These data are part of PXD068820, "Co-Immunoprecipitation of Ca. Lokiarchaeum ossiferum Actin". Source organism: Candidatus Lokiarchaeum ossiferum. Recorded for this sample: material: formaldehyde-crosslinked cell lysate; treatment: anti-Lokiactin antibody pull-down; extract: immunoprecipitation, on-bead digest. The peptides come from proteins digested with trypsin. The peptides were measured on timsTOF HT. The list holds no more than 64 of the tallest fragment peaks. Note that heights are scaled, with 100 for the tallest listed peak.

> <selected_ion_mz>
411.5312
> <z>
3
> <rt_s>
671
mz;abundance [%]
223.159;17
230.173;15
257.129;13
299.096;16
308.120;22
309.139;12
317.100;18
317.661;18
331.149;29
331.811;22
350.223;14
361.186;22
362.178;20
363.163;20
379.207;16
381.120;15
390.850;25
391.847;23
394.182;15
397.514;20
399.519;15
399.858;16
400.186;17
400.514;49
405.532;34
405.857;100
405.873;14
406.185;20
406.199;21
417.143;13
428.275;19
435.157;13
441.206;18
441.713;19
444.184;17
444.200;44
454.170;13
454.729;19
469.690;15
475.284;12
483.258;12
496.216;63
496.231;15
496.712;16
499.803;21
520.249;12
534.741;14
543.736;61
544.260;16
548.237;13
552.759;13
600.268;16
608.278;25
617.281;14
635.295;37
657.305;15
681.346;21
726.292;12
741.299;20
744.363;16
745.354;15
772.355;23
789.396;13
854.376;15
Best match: QIHIC[Carbamidomethyl]HHC[Carbamidomethyl]K, probability 99%
Chemical formula: C51H81N19O13S2; Monoisotopic mass: 1231.5703 Da; Bonds covered: 6 of 8; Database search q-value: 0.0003; Protein match: Serine/threonine specific protein phosphatases domain-containing protein (NEF87_001228, A0ABY6HNQ9); Protein positions: 4-12; Precursor neutral mass: 1231.572 Da
Fragment annotation: 405.857 p-NH3+++, 496.216 y7++, 543.736 b8++, 444.200 y3+, 635.295 b5-NH3+, 405.532 p-H2O+++, 331.149 y7+++, 772.355 b6-NH3+, 362.178 b3-NH3+, 741.299 y5+, 317.661 b5-H2O++, 379.207 b3+, 854.376 y6+, 534.741 b8-H2O++, 548.237 HIC[Carbamidomethyl]H internal, 552.759 y8++, 435.157 C[Carbamidomethyl]HH internal